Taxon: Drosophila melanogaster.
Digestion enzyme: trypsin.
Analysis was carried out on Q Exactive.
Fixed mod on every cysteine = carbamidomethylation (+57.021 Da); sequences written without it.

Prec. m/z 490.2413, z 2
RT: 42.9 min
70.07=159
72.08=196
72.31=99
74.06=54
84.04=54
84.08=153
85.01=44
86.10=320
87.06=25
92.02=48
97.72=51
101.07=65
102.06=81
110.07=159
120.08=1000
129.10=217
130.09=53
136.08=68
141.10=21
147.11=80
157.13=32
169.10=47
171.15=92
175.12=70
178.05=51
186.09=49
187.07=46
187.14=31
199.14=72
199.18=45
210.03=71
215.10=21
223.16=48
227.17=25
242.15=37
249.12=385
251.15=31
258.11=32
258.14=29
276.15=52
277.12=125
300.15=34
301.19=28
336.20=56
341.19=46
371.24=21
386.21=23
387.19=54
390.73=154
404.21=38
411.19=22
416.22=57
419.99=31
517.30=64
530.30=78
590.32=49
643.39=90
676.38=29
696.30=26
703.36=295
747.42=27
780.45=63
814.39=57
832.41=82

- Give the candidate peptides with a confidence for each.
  {"FEGEIQEK": 0.99}

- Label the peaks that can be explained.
  imm(E-H2O) = 84.04, imm(K-NH3) = 84.08, imm(L/I) = 86.10, imm(Q) = 101.07, imm(E) = 102.06, imm(F) = 120.08, y1-H2O = 129.10, y1-NH3 = 130.09, y1 = 147.11, EG internal = 187.07, IQ internal = 242.15, a2 = 249.12, QE internal = 258.11, y2-H2O = 258.14, y2 = 276.15, b2 = 277.12, GEI internal = 300.15, y3-H2O = 386.21, y3-NH3 = 387.19, y3 = 404.21, y4 = 517.30, y6 = 703.36, y7-H2O = 814.39, y7 = 832.41

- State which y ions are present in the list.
  y1, y2, y3, y4, y6 and y7.

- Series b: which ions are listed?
  b2.